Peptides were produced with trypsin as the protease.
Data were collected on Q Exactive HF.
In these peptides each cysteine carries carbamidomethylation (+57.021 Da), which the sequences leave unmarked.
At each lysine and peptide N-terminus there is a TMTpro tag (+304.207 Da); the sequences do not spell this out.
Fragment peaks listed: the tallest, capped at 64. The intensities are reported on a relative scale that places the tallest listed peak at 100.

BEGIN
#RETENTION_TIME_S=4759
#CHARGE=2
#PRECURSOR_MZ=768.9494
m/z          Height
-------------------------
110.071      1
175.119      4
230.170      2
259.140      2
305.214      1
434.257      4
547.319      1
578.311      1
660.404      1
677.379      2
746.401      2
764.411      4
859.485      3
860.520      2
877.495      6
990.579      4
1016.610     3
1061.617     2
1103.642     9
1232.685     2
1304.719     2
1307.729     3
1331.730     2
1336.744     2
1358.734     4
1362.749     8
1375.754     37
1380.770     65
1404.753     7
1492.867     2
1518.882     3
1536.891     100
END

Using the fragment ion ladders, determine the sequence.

Converting the precursor at m/z 768.9494 (2+) to neutral mass gives 1535.884 Da.

The y-ion series, read from the C-terminus, with a start of 19.018 (water plus a proton):
y1 175.119: +156.101 = R
y 547.319: +372.200 = a gap, not read here
y 660.404: +113.085 = L/I
y 860.520: +200.116 = a gap that may be L/I + S, or T + V (this step gives no order)
y 1016.610: +156.090 = a gap that may be R, or G + V (this step gives no order)
y 1103.642: +87.032 = S
How far from the last y ion to MH+? 433.25 = E with the terminal +304.21

b series, N-terminal residue first, counted from a proton (1.007):
b1 434.257: +433.250 = E with the terminal +304.21
b3 578.311: +144.054 = a gap that may be G + S (this step gives no order)
b4 677.379: +99.068 = V
b5 764.411: +87.032 = S
b6 877.495: +113.084 = L/I
b7 990.579: +113.084 = L/I
b8 1061.617: +71.038 = A

From b 578.311, y 1016.610 and the neutral mass: 57.02 = G
From b 1061.617, y 175.119 and the neutral mass: 301.16 = a gap, not read here

Result: ESGVSLLA{301.16}R, incomplete where a mass is shown. Read L as L or I.

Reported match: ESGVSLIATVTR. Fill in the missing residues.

- TVT: calculated 301.164, observed 301.16
Its calculated mass is 1535.884 Da, and the precursor gives 1535.884.

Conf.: 99%
Interpreted peaks: y1 175.119, y2-NH3 259.140, whole tag 305.214, b1 434.257, y5 547.319, b3 578.311, y6 660.404, b4 677.379, b5-H2O 746.401, b5 764.411, b6-H2O 859.485, y8 860.520, b6 877.495, b7 990.579, y10 1016.610, b8 1061.617, y11 1103.642, precursor 1536.891